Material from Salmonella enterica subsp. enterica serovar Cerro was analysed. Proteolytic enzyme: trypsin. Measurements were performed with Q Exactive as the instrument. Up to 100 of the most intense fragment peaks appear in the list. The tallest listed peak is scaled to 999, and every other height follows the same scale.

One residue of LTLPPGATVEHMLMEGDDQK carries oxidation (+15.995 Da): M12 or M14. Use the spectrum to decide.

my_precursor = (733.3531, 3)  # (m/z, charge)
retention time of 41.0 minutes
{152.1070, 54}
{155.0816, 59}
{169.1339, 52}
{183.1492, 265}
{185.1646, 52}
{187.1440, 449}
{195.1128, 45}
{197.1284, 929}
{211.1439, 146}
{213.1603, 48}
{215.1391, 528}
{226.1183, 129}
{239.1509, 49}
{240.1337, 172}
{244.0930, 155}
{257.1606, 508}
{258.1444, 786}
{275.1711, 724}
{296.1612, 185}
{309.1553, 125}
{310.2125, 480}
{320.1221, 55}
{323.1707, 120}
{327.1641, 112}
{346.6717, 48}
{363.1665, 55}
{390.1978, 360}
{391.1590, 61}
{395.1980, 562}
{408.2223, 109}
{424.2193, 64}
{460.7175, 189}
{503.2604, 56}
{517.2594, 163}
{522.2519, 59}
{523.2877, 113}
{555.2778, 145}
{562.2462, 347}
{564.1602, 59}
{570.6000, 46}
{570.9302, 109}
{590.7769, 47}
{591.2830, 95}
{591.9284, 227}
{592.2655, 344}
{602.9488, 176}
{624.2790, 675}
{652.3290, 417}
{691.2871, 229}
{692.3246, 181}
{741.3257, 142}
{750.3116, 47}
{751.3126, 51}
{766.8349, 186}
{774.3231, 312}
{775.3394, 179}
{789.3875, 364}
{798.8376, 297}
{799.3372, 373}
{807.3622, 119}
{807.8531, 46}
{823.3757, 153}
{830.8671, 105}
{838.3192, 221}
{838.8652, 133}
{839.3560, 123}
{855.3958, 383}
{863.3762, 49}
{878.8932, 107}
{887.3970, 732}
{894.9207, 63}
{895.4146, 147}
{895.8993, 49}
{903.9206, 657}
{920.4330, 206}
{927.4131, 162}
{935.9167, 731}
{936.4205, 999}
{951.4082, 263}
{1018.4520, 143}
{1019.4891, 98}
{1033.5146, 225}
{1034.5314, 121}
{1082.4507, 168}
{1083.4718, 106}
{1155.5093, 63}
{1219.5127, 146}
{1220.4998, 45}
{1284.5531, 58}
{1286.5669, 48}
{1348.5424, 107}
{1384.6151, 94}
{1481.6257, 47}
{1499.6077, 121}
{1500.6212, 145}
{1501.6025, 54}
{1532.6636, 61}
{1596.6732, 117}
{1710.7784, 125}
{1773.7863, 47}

There is a fit between y7 at 838.3192 and y8 at 951.4082 and M14, and none between y7 at 838.3192 and y8 at 951.4082 and M12. The modification sits at M14, so the peptide is LTLPPGATVEHMLM[Oxidation]EGDDQK.

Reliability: 0.99
Interpreted peaks:
- 936.4205: y17++ isotope
- 197.1284: b2-H2O
- 258.1444: y2-NH3
- 887.3970: y16++
- 935.9167: y17++
- 275.1711: y2
- 624.2790: y17+++
- 903.9206: y17-CH4SO++
- 215.1391: b2
- 257.1606: y2-H2O
- 310.2125: b3-H2O
- 187.1440: a2
- 855.3958: y16-CH4SO++
- 390.1978: y3
- 562.2462: y5
- 774.3231: y7-CH4SO
- 951.4082: y8
- 691.2871: y6
- 838.3192: y7
- 1082.4507: y9
- 927.4131: y17-NH3++
- 1219.5127: y10
- 555.2778: int(PGATVE)
- 1018.4520: y9-CH4SO
- 838.8652: y15++
- 226.1183: int(PGA)
- 323.1707: int(PPGA)
- 523.2877: int(PPGATV)
- 327.1641: int(PGAT)
- 1348.5424: y11
- 424.2193: int(PPGAT)
- 1155.5093: y10-CH4SO
- 1284.5531: y11-CH4SO
- 1773.7863: y16